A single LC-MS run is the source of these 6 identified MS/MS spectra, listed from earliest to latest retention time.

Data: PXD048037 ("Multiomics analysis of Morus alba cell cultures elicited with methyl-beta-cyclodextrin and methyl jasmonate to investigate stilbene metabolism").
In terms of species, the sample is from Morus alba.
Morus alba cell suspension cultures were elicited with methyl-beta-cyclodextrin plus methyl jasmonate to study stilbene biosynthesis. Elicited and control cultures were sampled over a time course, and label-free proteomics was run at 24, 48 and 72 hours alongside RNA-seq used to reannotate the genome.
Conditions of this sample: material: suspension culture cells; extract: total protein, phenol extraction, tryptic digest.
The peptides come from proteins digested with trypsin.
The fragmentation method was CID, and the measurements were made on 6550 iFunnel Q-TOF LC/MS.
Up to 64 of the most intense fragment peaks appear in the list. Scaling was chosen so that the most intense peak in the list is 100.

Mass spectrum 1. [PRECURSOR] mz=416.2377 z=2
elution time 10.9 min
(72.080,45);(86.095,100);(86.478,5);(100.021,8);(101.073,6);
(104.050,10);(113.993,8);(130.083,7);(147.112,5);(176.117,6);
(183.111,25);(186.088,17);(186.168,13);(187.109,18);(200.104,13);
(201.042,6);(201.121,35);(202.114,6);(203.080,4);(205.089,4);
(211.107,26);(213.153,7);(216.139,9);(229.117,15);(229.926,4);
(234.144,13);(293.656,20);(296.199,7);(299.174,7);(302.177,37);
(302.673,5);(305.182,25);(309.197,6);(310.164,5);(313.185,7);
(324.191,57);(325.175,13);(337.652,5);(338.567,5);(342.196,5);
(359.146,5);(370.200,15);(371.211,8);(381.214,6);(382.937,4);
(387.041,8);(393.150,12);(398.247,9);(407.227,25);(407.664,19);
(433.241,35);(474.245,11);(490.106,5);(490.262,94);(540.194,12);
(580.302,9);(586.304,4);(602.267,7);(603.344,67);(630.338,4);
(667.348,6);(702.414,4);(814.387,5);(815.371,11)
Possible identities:
#1 EVLGQASK | 90%
Chemical formula: C35H62N10O13
Calculated monoisotopic mass: 830.4498 Da
Mass error: +13.3 ppm
Explained intensity: 63%
Residues the ladder does not order: none
Annotated peaks: y1 (147.112), y2 (234.144), y3 (305.182), y4 (433.241), y5 (490.262), y6 (603.344), y6^2+ (302.177), y7 (702.414), b2 (229.117), b2-H2O (211.107), b3-H2O (324.191), b4-H2O (381.214), b6-H2O (580.302), b7-H2O (667.348), a2 (201.121), parent-H2O^2+ (407.227), internal GQ (186.088), internal QA (200.104), V immonium (72.080), L/I immonium (86.095)

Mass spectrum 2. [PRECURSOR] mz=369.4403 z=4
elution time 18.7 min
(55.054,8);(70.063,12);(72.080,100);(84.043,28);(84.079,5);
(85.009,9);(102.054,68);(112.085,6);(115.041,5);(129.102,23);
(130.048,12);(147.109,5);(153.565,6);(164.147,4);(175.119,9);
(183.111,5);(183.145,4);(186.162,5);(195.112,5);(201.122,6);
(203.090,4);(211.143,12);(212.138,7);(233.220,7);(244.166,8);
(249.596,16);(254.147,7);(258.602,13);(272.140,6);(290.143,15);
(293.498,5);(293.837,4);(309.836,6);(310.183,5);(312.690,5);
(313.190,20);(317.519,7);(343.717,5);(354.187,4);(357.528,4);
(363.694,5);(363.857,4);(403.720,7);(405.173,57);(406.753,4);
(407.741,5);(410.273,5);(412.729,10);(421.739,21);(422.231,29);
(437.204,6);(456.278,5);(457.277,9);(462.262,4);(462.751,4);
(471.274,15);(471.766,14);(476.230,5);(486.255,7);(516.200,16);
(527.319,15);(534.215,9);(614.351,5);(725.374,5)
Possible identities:
#1 KEEVKVEVEDDR | 99%
Chemical formula: C61H103N17O25
Calculated monoisotopic mass: 1473.7311 Da
Mass error: +0.7 ppm
Explained intensity: 50%
Residues the ladder does not order: K1-V4, V6-E7
Annotated peaks: y1 (175.119), y2 (290.143), y3 (405.173), y3^2+ (203.090), y4 (534.215), b4 (486.255), b5 (614.351), b7^2+ (421.739), b9^3+ (357.528), y4-H2O (516.200), b7-H2O^2+ (412.729), b8-H2O^2+ (462.262), b8-NH3^2+ (462.751), internal EVKV (456.278), V immonium (72.080), E-H2O immonium (84.043), K-NH3 immonium (84.079), E immonium (102.054)

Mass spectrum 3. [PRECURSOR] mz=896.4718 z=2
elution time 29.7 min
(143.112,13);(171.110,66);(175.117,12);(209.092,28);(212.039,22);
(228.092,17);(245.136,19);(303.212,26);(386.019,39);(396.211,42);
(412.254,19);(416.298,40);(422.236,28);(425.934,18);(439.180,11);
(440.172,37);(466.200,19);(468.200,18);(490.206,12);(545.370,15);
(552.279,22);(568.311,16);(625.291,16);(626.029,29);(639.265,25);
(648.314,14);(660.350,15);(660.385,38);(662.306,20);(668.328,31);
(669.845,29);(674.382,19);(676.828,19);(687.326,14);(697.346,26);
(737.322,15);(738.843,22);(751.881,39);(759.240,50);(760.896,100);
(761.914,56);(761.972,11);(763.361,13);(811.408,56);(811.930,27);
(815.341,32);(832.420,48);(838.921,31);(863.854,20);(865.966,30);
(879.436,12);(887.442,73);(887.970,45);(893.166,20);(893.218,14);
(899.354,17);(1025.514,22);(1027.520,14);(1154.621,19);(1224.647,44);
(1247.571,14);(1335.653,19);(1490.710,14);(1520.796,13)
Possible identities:
#1 VATPAQAQEVHDELRK | 90%
Chemical formula: C76H126N24O26
Calculated monoisotopic mass: 1790.9275 Da
Mass error: +0.9 ppm
Explained intensity: 32%
Residues the ladder does not order: V1-A2, P4-Q6, A7-E13, R15-K16
Annotated peaks: y2 (303.212), y3 (416.298), y10 (1224.647), y13 (1520.796), y13^2+ (760.896), y14^2+ (811.408), b2 (171.110), b6 (568.311), y11-NH3 (1335.653), y11-NH3^2+ (668.328), y13-H2O^2+ (751.881), b5-H2O (422.236), b9-NH3 (879.436), parent-NH3^2+ (887.970), internal PAQAQE (625.291)

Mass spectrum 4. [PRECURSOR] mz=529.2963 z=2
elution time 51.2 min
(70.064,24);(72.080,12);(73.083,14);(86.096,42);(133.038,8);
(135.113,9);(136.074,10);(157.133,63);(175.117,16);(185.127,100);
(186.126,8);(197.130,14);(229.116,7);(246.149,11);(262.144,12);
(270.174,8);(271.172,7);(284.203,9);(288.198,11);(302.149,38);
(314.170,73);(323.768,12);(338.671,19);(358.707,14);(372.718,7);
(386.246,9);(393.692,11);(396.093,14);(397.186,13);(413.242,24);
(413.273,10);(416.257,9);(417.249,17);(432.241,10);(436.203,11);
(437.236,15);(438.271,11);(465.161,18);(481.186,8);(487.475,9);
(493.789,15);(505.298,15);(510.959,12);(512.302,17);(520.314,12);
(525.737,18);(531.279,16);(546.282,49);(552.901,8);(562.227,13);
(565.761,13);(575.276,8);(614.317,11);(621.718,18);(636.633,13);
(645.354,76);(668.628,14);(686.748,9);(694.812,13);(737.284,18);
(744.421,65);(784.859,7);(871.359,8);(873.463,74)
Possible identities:
#1 ALEVVEELR | 99%
Chemical formula: C46H80N12O16
Calculated monoisotopic mass: 1056.5815 Da
Mass error: -3.3 ppm
Explained intensity: 55%
Residues the ladder does not order: none
Annotated peaks: y1 (175.117), y2 (288.198), y3 (417.249), y4 (546.282), y5 (645.354), y6 (744.421), y6^2+ (372.718), y7 (873.463), y7^2+ (437.236), y8^2+ (493.789), b2 (185.127), b3 (314.170), b4 (413.242), b5 (512.302), y2-NH3 (271.172), a2 (157.133), internal EV (229.116), V immonium (72.080), L/I immonium (86.096)

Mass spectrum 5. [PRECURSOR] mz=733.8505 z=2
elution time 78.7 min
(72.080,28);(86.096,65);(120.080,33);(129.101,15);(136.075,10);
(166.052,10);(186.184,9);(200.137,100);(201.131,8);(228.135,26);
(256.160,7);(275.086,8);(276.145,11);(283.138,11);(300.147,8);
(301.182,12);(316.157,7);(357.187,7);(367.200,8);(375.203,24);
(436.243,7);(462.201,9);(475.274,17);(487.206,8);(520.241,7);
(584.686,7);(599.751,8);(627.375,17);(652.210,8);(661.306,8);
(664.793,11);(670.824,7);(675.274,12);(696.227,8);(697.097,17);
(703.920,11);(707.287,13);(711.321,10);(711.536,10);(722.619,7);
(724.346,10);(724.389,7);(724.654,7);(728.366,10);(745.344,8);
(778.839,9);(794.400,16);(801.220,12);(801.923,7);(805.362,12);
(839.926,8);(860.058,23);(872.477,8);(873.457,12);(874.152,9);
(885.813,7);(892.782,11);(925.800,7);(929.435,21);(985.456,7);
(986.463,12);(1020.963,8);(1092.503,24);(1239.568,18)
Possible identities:
#1 NLFYYFVESER | 90%
Chemical formula: C70H95N15O20
Calculated monoisotopic mass: 1465.6878 Da
Mass error: -0.9 ppm
Explained intensity: 41%
Residues the ladder does not order: N1-L2, Y5-V7, E8-R11
Annotated peaks: y4 (520.241), y7 (929.435), y8 (1092.503), y9 (1239.568), b2 (228.135), b3 (375.203), b3-H2O (357.187), a2 (200.137), V immonium (72.080), L/I immonium (86.096), F immonium (120.080), Y immonium (136.075)

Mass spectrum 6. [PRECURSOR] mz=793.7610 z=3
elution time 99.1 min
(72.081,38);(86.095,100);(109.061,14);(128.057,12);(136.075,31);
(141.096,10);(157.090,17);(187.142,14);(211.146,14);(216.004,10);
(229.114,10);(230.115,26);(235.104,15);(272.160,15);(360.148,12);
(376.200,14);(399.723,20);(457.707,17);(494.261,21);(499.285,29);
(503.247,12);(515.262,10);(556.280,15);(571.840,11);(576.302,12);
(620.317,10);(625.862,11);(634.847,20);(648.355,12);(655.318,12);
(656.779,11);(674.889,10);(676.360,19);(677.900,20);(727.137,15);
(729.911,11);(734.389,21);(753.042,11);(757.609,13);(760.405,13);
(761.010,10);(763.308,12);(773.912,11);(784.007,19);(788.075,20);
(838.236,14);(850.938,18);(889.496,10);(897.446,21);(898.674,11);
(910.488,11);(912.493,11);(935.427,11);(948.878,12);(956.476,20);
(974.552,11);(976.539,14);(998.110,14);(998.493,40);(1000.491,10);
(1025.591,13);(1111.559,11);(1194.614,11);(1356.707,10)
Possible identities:
#1 LTFSVLHNIVSGLTYSNTVWK | 90%
Chemical formula: C111H171N27O31
Calculated monoisotopic mass: 2378.2634 Da
Mass error: -0.9 ppm
Explained intensity: 37%
Residues the ladder does not order: L1-H7, V10-G12, S16-K21
Annotated peaks: y6 (734.389), y7 (897.446), y8 (998.493), y9 (1111.559), b7^2+ (399.723), b8 (912.493), b9 (1025.591), b12^2+ (634.847), y15-H2O^2+ (850.938), a2 (187.142), parent-NH3^3+ (788.075), internal GLT (272.160), V immonium (72.081), L/I immonium (86.095), Y immonium (136.075)